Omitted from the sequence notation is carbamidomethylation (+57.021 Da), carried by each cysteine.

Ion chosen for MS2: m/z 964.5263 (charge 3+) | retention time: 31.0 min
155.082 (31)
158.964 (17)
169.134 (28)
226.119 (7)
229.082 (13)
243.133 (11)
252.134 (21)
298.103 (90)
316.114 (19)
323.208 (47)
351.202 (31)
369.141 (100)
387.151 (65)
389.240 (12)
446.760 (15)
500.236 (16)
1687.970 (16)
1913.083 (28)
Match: [Acetyl]-GESALEPGPVPGAPAGGPVHAVTVVTLLEK
Conf.: 0.60
Competing matches: something unlisted (0.40)
Fragment matches: 369.141 (b4-H2O), 298.103 (b3-H2O), 387.151 (b4), 351.202 (internal PGPV), 155.082 (internal PG), 1913.083 (y20), 252.134 (internal PGP), 316.114 (b3), 1687.970 (y17), 500.236 (b5), 229.082 (b2), 389.240 (y3), 243.133 (internal LE), 226.119 (internal PGA)

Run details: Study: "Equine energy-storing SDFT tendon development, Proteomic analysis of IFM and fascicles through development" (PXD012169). The sample analysed here came from Equus caballus. Sample conditions: material: superficial digital flexor tendon interfascicular matrix; time: 1-2 years. Protein digestion was performed with trypsin. Data were collected on Q Exactive.